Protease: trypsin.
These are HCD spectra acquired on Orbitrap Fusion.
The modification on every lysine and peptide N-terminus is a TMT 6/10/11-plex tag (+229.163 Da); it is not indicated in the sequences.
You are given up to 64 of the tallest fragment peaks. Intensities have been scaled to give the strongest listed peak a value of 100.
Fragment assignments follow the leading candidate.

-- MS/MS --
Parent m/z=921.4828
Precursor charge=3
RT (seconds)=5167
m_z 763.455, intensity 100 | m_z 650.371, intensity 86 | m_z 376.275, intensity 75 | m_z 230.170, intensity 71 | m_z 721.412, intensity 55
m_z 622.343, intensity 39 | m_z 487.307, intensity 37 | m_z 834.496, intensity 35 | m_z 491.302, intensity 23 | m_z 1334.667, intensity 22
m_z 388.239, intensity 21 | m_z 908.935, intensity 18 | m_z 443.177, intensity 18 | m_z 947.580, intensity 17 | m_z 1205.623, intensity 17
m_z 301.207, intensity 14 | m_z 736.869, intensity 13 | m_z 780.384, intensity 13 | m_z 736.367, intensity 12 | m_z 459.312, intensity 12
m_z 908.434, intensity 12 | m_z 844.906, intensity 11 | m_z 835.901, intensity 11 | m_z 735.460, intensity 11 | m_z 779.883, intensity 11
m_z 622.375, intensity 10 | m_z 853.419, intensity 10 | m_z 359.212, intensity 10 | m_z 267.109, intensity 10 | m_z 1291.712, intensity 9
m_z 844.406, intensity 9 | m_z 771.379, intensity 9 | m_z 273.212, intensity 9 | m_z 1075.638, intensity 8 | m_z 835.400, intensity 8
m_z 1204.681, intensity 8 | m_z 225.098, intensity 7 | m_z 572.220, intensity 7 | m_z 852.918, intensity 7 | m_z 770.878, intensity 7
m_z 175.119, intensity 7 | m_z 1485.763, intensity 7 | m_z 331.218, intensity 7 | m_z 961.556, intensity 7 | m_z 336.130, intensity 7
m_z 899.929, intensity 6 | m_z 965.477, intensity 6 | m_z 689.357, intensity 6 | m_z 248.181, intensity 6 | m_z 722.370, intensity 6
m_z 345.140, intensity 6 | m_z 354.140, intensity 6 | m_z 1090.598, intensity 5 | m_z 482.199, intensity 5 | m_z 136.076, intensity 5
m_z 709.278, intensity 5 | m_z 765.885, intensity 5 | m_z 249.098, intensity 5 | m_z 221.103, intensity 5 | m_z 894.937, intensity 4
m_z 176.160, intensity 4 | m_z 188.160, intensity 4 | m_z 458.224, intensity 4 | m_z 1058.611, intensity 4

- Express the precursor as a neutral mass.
  2761.427 Da, obtained as 3 × (m/z − 1.00728).

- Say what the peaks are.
  376.275 y1, 491.302 y2, 622.343 y3, 721.412 y4, 834.496 y5, 947.580 y6, 1075.638 y7, 1204.681 y8, 1291.712 y9, 301.207 b1, 388.239 b2, 487.307 b3, 650.371 b4, 763.455 b5, 961.556 b7, 1090.598 b8, 1205.623 b9, 1334.667 b10, 736.367 b11 2+, 779.883 b12 2+, 844.406 b13 2+, 908.434 b14 2+, 1058.611 y7-NH3, 770.878 b12-H2O 2+, 835.400 b13-H2O 2+, 273.212 a1, 459.312 a3, 622.375 a4, 735.460 a5, 225.098 int. HS, 249.098 int. EH-H2O, 267.109 int. EH, 336.130 int. EHS-H2O, 345.140 int. SEQ, 354.140 int. EHS, 443.177 int. PTED, 458.224 int. SEQL, 482.199 int. HSEQ, 572.220 int. PTEDE, 709.278 int. PTEDEH, 136.076 Imm-Y, 230.170 cleaved tag, 736.869 b11 2+ 13C, 771.379 b12-H2O 2+ 13C, 780.384 b12 2+ 13C, 835.901 b13-H2O 2+ 13C, 844.906 b13 2+ 13C, 908.935 b14 2+ 13C

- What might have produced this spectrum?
  ASVYLPTEDEHSEQLIVMDK
Conf.: 99%

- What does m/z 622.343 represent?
  Identity of m/z 622.343: y3 - the last 3 residues (MDK), charge 1+.